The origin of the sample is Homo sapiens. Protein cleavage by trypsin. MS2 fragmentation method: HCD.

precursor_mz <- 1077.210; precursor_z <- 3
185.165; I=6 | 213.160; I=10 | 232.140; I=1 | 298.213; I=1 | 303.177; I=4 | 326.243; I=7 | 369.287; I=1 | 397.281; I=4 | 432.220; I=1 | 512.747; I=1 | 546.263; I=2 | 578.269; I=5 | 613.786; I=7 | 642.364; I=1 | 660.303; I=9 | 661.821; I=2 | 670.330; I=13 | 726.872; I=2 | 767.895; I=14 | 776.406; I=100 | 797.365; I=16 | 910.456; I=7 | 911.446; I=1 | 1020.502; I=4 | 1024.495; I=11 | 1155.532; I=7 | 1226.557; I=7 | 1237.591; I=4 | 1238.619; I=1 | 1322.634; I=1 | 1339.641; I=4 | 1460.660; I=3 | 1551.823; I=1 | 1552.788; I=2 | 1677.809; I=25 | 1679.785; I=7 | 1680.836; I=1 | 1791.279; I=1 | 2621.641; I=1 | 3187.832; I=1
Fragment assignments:
185.165: int(VL-CO)
213.160: int(VL)
232.140: y2
298.213: int(LLA)
303.177: y3
326.243: int(VLL)
397.281: int(VLLA)
432.220: y4
512.747: y9++
546.263: y5
578.269: y10++
613.786: y11++
660.303: y6
661.821: y12-NH3++
670.330: y12++
726.872: y13++
767.895: y14-NH3++
776.406: y14++
797.365: y7
910.456: y8
1024.495: y9
1155.532: y10
1322.634: y12-NH3
1339.641: y12
Interpretation: FLDFP[+15.9949]IGNTTGKENKVLLAMNLHNNEAGR [0.90]
Modifications: oxidation on P5 | Formula: C141H225N41O44S | Monoisotopic mass: 3228.6350 Da | Share of listed intensity explained: 79% | Backbone bonds with an ion: 13 of 28 | Precursor neutral mass: 3228.608 Da